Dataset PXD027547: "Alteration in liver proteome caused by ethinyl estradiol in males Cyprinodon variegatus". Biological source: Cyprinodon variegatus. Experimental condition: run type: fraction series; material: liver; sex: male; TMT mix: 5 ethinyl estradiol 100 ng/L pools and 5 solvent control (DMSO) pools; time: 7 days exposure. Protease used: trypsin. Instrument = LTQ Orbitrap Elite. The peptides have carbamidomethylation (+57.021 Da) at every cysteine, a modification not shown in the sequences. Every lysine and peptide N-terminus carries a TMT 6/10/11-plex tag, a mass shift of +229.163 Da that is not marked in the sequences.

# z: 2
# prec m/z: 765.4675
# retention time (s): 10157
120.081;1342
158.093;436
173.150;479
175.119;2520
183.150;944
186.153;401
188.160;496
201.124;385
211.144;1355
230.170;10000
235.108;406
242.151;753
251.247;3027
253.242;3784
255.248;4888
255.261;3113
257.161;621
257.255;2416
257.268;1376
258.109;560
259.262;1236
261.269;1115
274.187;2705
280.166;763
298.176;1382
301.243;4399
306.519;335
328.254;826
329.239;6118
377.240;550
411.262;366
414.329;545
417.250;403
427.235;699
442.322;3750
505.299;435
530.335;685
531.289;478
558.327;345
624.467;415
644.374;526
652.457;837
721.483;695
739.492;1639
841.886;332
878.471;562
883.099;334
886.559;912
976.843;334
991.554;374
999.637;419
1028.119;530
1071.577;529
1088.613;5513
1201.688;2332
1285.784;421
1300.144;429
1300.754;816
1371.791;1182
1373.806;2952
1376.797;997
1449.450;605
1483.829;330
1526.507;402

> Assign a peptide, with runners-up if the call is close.
VLPLSFLQEVR
Certainty: confident

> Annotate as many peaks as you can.
y1 175.119; y2 274.187; y4 531.289; y5 644.374; y7 878.471; y8 991.554; y9 1088.613; y10 1201.688; b1 329.239; b2 442.322; b4 652.457; b5 739.492; b6 886.559; b7 999.637; y1-NH3 158.093; y2-NH3 257.161; y9-NH3 1071.577; b5-H2O 721.483; a1 301.243; a2 414.329; a4 624.467; internal-LP-CO 183.150; internal-LS 201.124; internal-LP 211.144; internal-SF 235.108; internal-LQ 242.151; internal-QE 258.109; internal-PLS-H2O 280.166; internal-PLS 298.176; internal-LPLS 411.262; internal-PLSFL 558.327; immonium F 120.081; intact tag 230.170

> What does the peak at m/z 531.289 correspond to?
m/z 531.289 corresponds to y4, i.e. the last 4 residues (QEVR), charge 1+.

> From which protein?
Threonine aldolase 1 (A0A3Q2DHE5), residues 201 to 211.

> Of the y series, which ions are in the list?
y1, y2, y4, y5, y7, y8, y9 and y10.